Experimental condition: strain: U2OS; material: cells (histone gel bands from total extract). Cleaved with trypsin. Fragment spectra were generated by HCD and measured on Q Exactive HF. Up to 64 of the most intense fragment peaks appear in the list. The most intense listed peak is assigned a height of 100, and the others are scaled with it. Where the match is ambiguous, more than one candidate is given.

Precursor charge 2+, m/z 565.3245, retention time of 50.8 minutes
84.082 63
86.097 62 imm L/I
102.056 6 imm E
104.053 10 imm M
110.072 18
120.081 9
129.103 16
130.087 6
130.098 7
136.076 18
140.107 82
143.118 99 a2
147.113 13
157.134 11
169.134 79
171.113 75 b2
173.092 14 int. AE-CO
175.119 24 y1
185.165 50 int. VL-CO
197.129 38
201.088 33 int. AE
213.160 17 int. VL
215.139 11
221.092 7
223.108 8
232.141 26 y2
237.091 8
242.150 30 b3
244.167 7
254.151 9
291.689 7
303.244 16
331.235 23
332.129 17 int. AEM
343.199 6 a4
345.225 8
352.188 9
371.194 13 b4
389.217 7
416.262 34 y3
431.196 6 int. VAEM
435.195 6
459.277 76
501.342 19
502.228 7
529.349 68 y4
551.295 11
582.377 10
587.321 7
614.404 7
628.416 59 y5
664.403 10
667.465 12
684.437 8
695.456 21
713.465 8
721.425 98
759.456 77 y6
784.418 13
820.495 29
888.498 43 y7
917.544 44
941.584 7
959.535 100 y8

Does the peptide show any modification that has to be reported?
Yes. What should be reported: propionylation on K8.

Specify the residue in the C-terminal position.
Arginine (R).

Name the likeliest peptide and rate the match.
AVAEMVLK(prop)GR
Probability correct: 90%

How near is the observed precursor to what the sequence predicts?
Against the calculated m/z of 565.3235, the error is +1.7 ppm.

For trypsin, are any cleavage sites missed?
None were missed.

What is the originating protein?
FAD-dependent oxidoreductase domain-containing protein 1 (FOXRED1, Q96CU9), residues 451 to 460.